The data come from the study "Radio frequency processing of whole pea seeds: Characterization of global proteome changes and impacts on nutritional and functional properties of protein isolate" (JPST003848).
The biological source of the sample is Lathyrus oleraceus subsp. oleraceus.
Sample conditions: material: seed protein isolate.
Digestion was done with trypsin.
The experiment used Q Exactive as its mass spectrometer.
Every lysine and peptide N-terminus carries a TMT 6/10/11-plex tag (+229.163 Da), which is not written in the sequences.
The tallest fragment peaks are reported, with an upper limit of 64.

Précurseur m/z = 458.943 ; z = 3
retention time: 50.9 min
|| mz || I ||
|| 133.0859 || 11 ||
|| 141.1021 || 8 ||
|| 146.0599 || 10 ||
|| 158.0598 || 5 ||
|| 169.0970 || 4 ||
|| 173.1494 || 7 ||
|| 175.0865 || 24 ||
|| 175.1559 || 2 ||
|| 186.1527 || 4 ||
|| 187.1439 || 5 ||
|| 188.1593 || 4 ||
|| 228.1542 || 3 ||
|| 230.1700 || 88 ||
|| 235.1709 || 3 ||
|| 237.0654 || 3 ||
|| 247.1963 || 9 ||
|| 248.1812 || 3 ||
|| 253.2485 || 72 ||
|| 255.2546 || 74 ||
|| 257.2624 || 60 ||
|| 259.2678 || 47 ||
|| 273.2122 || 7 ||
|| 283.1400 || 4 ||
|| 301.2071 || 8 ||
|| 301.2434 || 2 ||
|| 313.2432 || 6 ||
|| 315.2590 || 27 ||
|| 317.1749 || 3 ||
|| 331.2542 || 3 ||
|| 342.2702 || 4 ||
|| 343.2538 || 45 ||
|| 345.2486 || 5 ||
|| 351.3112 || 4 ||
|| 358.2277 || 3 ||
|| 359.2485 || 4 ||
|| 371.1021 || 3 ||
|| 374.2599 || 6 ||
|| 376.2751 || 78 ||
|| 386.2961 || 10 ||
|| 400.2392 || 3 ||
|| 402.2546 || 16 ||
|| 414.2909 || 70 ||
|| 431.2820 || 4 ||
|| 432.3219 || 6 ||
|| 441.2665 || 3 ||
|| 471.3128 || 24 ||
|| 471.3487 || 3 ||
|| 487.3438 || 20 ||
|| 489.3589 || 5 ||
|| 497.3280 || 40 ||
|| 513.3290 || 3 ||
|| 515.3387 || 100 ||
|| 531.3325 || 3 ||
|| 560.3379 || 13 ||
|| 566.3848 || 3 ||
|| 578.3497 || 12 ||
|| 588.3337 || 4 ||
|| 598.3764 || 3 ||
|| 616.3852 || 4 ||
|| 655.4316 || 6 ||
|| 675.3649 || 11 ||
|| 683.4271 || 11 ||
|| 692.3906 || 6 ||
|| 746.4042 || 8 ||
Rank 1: IATPANW(+15.99)K, probability 90%
PTMs: oxidation on W7
Chemical formula: C58[13C]8H105N13[15N]2O16
Monoisotopic mass: 1373.8073 Da
Matched intensity: 54%
Bonds covered: 6 of 7
Assignments:
141.10  int. PA-CO
169.10  int. PA
230.17  whole tag
283.14  int. PAN
315.26  a1
343.25  b1
359.25  y1-NH3
376.28  y1
386.30  a2
414.29  b2
487.34  a3
497.33  b3-H2O
515.34  b3
560.34  y2-H2O
578.35  y2
655.43  a5
675.36  y3-NH3
683.43  b5
692.39  y3
746.40  y4-NH3